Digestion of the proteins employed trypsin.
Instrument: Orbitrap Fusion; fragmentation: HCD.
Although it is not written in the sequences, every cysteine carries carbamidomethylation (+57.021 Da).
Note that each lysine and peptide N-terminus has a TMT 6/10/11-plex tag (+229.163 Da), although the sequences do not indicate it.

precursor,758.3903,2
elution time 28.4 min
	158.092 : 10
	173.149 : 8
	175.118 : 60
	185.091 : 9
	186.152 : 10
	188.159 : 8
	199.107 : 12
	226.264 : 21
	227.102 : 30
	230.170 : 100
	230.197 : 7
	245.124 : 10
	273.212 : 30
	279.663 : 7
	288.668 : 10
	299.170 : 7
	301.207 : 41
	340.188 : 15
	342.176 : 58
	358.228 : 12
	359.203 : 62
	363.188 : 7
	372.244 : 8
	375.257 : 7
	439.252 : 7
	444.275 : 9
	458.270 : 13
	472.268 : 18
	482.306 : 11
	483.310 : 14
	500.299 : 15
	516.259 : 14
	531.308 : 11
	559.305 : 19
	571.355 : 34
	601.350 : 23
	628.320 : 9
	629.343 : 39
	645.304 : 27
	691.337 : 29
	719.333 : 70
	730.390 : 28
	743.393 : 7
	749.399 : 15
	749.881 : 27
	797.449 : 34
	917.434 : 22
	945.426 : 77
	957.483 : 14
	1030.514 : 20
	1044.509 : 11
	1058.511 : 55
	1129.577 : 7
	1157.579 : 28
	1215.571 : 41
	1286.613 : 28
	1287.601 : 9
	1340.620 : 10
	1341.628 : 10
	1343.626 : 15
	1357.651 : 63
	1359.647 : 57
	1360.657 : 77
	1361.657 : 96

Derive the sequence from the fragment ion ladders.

The precursor appears at m/z 758.3903 with charge 2+; its neutral mass is 1514.766 Da.

Start at 19.018 (water plus a proton) and follow the y series from the C-terminus:
y1 175.118: +156.100 = R
y3 359.203: +184.085 = possibly P + S
y4 458.270: +99.067 = V
y5 571.355: +113.085 = L/I
y7 797.449: +226.094 = possibly E + P
y8 957.483: +160.034 = C(+57.02)
y9 1044.509: +87.026 = S
y11 1215.571: +171.062 = possibly G + N
Delta (MH+ - last y): 300.20 = A with the terminal +229.16

The b ladder begins at 1.007 (a proton) and is read from the N-terminus:
b1 301.207: +300.200 = A with the terminal +229.16
b2 358.228: +57.021 = G
b3 472.268: +114.040 = N
b4 559.305: +87.037 = S
b5 719.333: +160.028 = C(+57.02)
b7 945.426: +226.093 = possibly E + P
b8 1058.511: +113.085 = L/I
b9 1157.579: +99.068 = V
How far from the last b ion to MH+ minus water? 340.18 = a stretch of undetermined residues

What the steps support is AGNSC{226.093}LV{184.085}R; they leave the rest open. Mass does not tell L from I, so L stands for either.

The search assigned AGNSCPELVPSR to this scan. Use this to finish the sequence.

226.093 = PE (calculated 226.095)
184.085 = PS (calculated 184.085)
The peptide's calculated mass is 1514.771 Da.

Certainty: very high, 99%
Marked peaks: 158.09 -> y1-NH3, 175.12 -> y1, 185.09 -> internal PS, 199.11 -> internal PE-CO, 227.10 -> internal PE, 230.17 -> cleaved tag, 245.12 -> y2-NH3, 273.21 -> a1, 301.21 -> b1, 340.19 -> internal PEL, 342.18 -> y3-NH3, 358.23 -> b2, 359.20 -> y3, 439.25 -> internal PELV, 444.28 -> a3, 458.27 -> y4, 472.27 -> b3, 531.31 -> a4, 559.31 -> b4, 571.36 -> y5, 691.34 -> a5, 719.33 -> b5, 749.88 -> parent-NH3++, 797.45 -> y7, 917.43 -> a7, 945.43 -> b7, 957.48 -> y8, 1030.51 -> a8, 1044.51 -> y9, 1058.51 -> b8, 1129.58 -> a9, 1157.58 -> b9, 1215.57 -> y11